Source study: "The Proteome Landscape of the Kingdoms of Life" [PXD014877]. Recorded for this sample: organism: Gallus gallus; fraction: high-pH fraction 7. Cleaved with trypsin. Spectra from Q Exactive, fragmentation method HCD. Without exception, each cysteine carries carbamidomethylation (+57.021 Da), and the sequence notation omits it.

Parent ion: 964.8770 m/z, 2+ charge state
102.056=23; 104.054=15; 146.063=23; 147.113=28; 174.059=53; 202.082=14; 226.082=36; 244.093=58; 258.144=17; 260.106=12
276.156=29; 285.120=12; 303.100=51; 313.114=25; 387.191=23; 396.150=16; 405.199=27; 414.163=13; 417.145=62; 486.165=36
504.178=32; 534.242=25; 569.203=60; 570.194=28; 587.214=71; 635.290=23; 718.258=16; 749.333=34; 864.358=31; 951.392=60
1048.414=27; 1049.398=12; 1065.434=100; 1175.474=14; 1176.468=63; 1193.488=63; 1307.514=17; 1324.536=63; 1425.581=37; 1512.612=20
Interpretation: (+42.01)-MENSTMQNSDNTEEEK
P(correct): 0.99
Precursor mass error: -0.9 ppm
Intensity explained: 88%
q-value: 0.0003
Species: Gallus gallus
Annotated peaks: 102.06: immonium E, 104.05: immonium M, 146.06: a1, 147.11: y1, 174.06: b1, 202.08: internal NS, 226.08: internal EN-H2O, 244.09: internal EN, 258.14: y2-H2O, 260.11: internal MQ, 276.16: y2, 303.10: b2, 387.19: y3-H2O, 405.20: y3, 417.15: b3, 486.17: b4-H2O, 504.18: b4, 534.24: y4, 587.21: b5-H2O, 635.29: y5, 718.26: b6-H2O, 749.33: y6, 864.36: y7, 951.39: y8, 1048.41: y9-NH3, 1065.43: y9, 1175.47: y10-H2O, 1176.47: y10-NH3, 1193.49: y10, 1307.51: y11-NH3, 1324.54: y11, 1425.58: y12, 1512.61: y13